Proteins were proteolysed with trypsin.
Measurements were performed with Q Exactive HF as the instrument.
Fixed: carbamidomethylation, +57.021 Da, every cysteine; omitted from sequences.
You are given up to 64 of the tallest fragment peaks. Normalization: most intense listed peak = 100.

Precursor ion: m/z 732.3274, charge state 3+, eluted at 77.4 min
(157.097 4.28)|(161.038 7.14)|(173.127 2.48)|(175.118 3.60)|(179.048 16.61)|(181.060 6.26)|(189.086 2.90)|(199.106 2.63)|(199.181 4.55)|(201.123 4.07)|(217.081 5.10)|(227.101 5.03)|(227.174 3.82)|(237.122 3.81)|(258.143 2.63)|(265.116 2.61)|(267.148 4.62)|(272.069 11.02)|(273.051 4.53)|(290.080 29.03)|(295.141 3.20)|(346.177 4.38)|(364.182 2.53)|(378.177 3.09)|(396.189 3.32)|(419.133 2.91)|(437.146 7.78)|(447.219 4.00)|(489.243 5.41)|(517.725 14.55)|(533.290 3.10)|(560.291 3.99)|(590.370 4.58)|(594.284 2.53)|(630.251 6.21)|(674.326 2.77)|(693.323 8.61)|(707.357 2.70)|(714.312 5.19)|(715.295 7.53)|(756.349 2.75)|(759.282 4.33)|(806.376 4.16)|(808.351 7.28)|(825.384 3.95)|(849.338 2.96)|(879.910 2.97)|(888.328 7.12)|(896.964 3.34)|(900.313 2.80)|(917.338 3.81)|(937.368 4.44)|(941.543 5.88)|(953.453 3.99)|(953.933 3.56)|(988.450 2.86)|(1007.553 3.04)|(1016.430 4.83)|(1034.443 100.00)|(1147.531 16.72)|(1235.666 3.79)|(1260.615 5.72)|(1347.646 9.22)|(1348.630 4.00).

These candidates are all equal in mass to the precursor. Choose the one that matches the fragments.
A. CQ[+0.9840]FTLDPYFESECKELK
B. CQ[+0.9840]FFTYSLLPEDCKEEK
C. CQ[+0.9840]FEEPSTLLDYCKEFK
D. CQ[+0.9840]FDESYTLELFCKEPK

(B)
Series b and y, matched ions: 5 for A, 15 for B, 4 for C and 4 for D.

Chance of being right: 99%
Ion assignments: 173.127 internal SL-CO, 199.106 internal PE-CO, 199.181 internal LL-CO, 201.123 internal SL, 227.101 internal PE, 227.174 internal LL, 237.122 internal TY-CO, 258.143 y2-H2O, 265.116 internal TY, 267.148 y4 2+, 272.069 b2-H2O, 273.051 b2-NH3, 290.080 b2, 295.141 internal FF, 396.189 internal FFT, 419.133 b3-H2O, 437.146 b3, 517.725 y8 2+, 533.290 y4, 630.251 internal PEDCK, 674.326 y11 2+, 693.323 y5, 806.376 y13 2+, 808.351 y6, 879.910 y14 2+, 917.338 b7-H2O, 953.453 y15 2+, 1016.430 y8-H2O, 1034.443 y8, 1147.531 y9, 1260.615 y10, 1347.646 y11